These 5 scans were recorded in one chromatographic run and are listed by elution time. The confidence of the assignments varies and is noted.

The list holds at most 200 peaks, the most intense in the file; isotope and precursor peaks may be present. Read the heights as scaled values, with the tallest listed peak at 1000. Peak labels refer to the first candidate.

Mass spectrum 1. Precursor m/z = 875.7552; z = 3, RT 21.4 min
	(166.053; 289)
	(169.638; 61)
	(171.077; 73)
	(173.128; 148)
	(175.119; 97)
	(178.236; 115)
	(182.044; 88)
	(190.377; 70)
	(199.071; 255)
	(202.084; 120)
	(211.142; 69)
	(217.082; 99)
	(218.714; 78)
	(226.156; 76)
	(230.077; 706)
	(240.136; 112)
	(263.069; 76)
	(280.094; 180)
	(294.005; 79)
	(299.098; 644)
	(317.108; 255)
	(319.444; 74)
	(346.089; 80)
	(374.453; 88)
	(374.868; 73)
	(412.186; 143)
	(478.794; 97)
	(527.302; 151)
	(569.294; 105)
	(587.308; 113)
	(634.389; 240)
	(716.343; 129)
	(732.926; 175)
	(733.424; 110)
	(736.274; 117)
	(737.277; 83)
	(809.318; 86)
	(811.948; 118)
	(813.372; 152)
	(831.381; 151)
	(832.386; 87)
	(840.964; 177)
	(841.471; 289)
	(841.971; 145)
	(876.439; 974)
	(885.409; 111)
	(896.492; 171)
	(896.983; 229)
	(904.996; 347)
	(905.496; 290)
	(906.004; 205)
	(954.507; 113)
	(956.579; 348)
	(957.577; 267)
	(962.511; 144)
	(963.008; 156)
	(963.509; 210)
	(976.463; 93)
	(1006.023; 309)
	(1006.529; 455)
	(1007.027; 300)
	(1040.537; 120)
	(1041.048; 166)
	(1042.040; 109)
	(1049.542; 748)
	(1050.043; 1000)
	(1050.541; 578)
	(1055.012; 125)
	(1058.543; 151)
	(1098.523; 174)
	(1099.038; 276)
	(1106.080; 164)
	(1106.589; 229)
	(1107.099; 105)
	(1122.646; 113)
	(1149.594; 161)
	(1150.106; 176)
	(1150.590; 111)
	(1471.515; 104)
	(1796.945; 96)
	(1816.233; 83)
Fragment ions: y(5) = 634.389 | y(8) = 956.579 | y(8)++ = 478.794 | y(18)++ = 1055.012 | y(19)++ = 1098.523 | b(2) = 230.077 | b(3) = 317.108 | y(2)-H2O = 226.156 | y(10)-H3PO4 = 1122.646 | y(13)-H3PO4++ = 732.926 | y(15)-H3PO4++ = 840.964 | y(16)-H3PO4++ = 904.996 | y(17)-H3PO4++ = 962.511 | y(18)-H3PO4++ = 1006.023 | y(19)-H3PO4++ = 1049.542 | y(20)-H3PO4++ = 1106.080 | y(21)-H3PO4++ = 1149.594 | b(3)-H2O = 299.098 | b(4)-H2O = 412.186 | a(2) = 202.084 | internal-SE-H2O = 199.071 | internal-SE = 217.082 | y(13)-H3PO4++ iso1 = 733.424 | y(15)-H3PO4++ iso1 = 841.471 | y(15)-H3PO4++ iso2 = 841.971 | y(16)-H3PO4++ iso1 = 905.496 | y(16)-H3PO4++ iso2 = 906.004 | y(8) iso1 = 957.577 | y(17)-H3PO4++ iso1 = 963.008 | y(17)-H3PO4++ iso2 = 963.509 | y(18)-H3PO4++ iso1 = 1006.529 | y(18)-H3PO4++ iso2 = 1007.027 | y(19)-H3PO4++ iso1 = 1050.043 | y(19)-H3PO4++ iso2 = 1050.541 | y(20)-H3PO4++ iso1 = 1106.589 | y(20)-H3PO4++ iso2 = 1107.099
Potential peptides:
1. NDSLSSDQSESVRPS[Phospho]PPKPHRPK, 95%
Cleavages seen: 6 of 22

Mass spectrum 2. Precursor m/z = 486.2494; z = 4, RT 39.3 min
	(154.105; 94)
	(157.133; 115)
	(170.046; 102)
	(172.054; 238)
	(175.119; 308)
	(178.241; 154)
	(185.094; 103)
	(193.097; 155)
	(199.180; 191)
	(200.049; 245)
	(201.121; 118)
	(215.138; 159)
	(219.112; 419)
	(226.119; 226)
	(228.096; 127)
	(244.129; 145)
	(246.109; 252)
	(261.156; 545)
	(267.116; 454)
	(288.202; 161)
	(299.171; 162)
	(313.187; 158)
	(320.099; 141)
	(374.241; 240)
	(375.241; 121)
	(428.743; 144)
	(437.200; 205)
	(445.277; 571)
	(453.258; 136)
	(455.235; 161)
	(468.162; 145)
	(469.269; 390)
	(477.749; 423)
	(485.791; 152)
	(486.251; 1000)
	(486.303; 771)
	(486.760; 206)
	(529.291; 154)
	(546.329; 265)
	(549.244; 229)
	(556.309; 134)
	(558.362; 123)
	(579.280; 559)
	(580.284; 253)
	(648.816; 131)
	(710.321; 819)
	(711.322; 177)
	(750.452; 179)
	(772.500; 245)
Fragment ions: y(2) = 261.156 | y(3) = 374.241 | y(4) = 445.277 | y(5) = 546.329 | y(8)++ = 455.235 | b(3) = 246.109 | y(2)-NH3 = 244.129 | b(3)-H2O = 228.096 | b(6)-H3PO4 = 556.309 | prec++++ = 486.251 | internal-AIN = 299.171 | y(3) iso1 = 375.241
Potential peptides:
1. SGTLKS[Phospho]PPKGFDTTAINK, 75%
2. SGTLKSPPKGFDT[Phospho]TAINK, 5%
3. another sequence or form, 20%
Too few site-determining ions to place the modification firmly.

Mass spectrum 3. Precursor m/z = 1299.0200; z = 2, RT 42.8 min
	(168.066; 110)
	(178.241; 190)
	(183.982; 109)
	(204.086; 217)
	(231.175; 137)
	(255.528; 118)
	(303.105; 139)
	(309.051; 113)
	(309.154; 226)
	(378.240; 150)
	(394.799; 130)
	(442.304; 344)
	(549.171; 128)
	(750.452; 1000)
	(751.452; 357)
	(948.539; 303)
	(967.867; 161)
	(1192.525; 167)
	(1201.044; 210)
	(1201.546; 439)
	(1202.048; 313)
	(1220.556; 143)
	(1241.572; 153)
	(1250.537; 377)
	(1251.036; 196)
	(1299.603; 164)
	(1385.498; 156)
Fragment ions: y(4) = 442.304 | y(7) = 750.452 | y(9) = 948.539 | internal-PPN = 309.154 | y(7) iso1 = 751.452
Potential peptides:
1. S[Phospho]NSQC[Carbamidomethyl]DSHDEEIS[Phospho]PTPPNPVVK, 25%
2. SNS[Phospho]QC[Carbamidomethyl]DSHDEEIS[Phospho]PTPPNPVVK, 10%
3. SNSQC[Carbamidomethyl]DS[Phospho]HDEEIS[Phospho]PTPPNPVVK, 10%
4. another sequence or form, 55%
Too few site-determining ions to place the modification firmly.

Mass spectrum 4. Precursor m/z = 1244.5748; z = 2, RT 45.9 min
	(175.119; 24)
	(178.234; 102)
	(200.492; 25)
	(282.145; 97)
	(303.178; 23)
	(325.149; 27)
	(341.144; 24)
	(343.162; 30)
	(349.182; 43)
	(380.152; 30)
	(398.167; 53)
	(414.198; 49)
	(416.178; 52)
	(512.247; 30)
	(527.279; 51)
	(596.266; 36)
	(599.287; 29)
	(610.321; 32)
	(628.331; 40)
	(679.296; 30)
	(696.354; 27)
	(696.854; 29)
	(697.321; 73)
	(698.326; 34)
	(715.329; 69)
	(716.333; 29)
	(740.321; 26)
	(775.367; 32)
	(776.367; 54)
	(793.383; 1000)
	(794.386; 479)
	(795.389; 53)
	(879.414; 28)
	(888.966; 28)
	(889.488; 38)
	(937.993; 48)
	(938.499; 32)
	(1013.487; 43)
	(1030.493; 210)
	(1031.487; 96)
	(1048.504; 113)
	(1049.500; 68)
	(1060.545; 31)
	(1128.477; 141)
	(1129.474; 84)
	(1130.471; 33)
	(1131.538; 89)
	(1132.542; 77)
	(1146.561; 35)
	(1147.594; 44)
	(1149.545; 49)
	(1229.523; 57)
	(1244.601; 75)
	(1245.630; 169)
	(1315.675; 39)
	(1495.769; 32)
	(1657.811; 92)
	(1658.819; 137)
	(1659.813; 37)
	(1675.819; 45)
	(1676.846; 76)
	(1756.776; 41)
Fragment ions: y(1) = 175.119 | y(3) = 349.182 | y(4) = 512.247 | y(5) = 599.287 | y(7) = 793.383 | y(10) = 1128.477 | y(11) = 1229.523 | y(6)-NH3 = 679.296 | y(7)-H2O = 775.367 | y(7)-NH3 = 776.367 | y(10)-H3PO4 = 1030.493 | y(11)-H3PO4 = 1131.538 | y(13)-H3PO4 = 1315.675 | y(17)-H3PO4 = 1657.811 | b(5)-H2O = 416.178 | b(8)-H2O = 715.329 | internal-PPS = 282.145 | internal-TPGS = 343.162 | internal-PGSTA = 414.198 | internal-PGSTAI = 527.279 | b(8)-H2O iso1 = 716.333 | y(7) iso1 = 794.386 | y(7) iso2 = 795.389 | y(10) iso1 = 1129.474 | y(10) iso2 = 1130.471 | y(11)-H3PO4 iso1 = 1132.542 | y(17)-H3PO4 iso1 = 1658.819 | y(17)-H3PO4 iso2 = 1659.813
Potential peptides:
1. SGTSTPTTPGSTAITPGT[Phospho]PPSYSSR, 80%
2. SGTSTPTTPGSTAIT[Phospho]PGTPPSYSSR, 5%
3. another sequence or form, 15%
Too few site-determining ions to place the modification firmly.

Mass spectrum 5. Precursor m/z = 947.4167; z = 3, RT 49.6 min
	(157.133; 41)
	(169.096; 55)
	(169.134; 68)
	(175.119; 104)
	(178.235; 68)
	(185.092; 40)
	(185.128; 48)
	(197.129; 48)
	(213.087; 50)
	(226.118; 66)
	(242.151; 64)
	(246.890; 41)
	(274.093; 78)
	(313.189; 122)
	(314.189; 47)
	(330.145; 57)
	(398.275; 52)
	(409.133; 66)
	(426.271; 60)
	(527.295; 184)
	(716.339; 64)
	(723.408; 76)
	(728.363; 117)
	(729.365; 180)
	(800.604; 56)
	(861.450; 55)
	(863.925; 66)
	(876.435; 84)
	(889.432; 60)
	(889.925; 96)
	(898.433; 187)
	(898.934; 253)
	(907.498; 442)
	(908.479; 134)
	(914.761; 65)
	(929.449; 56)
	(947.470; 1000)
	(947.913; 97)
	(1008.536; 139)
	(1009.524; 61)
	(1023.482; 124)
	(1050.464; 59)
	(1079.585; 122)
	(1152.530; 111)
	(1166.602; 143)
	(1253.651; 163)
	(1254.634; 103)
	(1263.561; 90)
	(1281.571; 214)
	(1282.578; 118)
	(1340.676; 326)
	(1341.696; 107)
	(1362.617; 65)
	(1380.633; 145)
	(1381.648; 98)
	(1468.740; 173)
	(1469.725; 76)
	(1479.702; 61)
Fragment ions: y(1) = 175.119 | y(9) = 1023.482 | y(10) = 1152.530 | y(11) = 1281.571 | y(12) = 1380.633 | y(13) = 1479.702 | y(18)++ = 1050.464 | b(2)-NH3 = 169.096 | b(12)-H3PO4 = 1263.561 | b(13)-H3PO4 = 1362.617 | prec-H3PO4+++ = 914.761 | y(11) iso1 = 1282.578 | y(12) iso1 = 1381.648
Potential peptides:
1. KGSIS[Phospho]STQDT[Phospho]PVVVEEDC[Carbamidomethyl]SLASSKR, 25%
2. KGS[Phospho]ISSTQDT[Phospho]PVVVEEDC[Carbamidomethyl]SLASSKR, 25%
3. KGSISS[Phospho]TQDT[Phospho]PVVVEEDC[Carbamidomethyl]SLASSKR, 15%
4. KGSISST[Phospho]QDT[Phospho]PVVVEEDC[Carbamidomethyl]SLASSKR, 10%
5. another sequence or form, 25%
Too few site-determining ions to place the modification firmly.

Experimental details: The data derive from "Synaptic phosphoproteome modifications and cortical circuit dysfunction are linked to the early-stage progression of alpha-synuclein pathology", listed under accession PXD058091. Sampled organism(s): Mus musculus. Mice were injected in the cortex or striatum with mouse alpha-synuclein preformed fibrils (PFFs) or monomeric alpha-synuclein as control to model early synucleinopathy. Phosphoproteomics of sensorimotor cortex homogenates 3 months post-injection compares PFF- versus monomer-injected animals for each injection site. Recorded for this sample: strain: C57; material: sensorimotor cortex homogenate; treatment: alpha-synuclein preformed fibrils; time: 3 months post-injection; extract: phosphopeptide enrichment (PolyMAC). Protein digestion was performed with trypsin. MS/MS on Orbitrap Fusion Lumos, fragmentation by HCD.